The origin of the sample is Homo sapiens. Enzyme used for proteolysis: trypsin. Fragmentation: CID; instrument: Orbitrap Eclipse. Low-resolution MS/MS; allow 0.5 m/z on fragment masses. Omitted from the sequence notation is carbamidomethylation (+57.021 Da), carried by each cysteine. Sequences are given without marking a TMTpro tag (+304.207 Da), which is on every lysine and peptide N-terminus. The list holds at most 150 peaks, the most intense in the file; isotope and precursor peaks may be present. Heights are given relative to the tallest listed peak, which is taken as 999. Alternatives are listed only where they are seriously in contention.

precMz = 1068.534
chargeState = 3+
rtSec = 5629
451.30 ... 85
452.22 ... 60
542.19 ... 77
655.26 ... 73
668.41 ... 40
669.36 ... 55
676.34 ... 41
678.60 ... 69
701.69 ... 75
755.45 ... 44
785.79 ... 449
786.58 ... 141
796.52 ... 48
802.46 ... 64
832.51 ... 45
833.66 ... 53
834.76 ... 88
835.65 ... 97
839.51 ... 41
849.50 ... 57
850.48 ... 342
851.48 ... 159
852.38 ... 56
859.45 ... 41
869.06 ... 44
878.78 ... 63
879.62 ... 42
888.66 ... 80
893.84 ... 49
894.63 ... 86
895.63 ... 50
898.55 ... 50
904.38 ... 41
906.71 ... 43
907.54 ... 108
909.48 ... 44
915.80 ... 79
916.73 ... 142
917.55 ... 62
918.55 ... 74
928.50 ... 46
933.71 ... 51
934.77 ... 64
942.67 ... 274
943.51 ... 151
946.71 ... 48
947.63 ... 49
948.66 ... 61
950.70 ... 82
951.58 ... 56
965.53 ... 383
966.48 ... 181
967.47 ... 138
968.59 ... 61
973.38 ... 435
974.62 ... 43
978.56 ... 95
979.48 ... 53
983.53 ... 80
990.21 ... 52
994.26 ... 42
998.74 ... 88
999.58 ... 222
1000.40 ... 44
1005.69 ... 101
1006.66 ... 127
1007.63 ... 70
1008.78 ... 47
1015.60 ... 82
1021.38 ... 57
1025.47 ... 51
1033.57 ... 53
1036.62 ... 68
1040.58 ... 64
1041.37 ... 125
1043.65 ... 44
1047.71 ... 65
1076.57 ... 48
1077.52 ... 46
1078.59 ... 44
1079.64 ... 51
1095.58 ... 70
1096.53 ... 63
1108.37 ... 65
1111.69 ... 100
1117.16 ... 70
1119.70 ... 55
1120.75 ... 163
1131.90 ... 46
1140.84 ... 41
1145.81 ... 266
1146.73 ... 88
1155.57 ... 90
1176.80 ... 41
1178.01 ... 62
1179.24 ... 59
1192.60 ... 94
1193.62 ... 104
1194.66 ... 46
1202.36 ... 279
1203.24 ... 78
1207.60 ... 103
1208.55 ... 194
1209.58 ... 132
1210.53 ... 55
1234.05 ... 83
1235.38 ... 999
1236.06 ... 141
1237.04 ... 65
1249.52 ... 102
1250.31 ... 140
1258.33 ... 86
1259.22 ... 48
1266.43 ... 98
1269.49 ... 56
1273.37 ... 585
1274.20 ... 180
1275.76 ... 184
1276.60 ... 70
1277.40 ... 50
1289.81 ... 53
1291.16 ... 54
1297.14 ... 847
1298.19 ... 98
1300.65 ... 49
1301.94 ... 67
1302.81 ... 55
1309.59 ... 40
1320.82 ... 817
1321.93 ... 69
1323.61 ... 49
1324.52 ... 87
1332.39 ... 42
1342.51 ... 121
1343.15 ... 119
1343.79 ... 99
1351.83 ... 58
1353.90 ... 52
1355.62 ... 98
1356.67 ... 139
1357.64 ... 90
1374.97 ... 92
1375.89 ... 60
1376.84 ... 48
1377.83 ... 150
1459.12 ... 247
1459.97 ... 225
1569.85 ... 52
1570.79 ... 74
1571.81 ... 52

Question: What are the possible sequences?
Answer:
1. M[+15.9949]SNWQGAIDSCLEALELDPSNTK, 0.99

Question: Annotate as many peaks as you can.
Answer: 451.30 is y1, 785.79 is b11^2, 839.51 is b4, 850.48 is y5, 851.48 is y5 13C, 942.67 is b14^2, 965.53 is y6, 966.48 is y6 13C, 998.74 is y15^2, 1095.58 is b7, 1207.60 is y8, 1208.55 is b8, 1209.58 is b8 13C, 1320.82 is y9, 1321.93 is y9 13C, 1323.61 is b9, 1570.79 is b11, 1571.81 is b11 13C

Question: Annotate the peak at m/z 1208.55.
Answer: The identity of the m/z 1208.55 peak is b8: the first 8 residues (MSNWQGAI), charge 1+.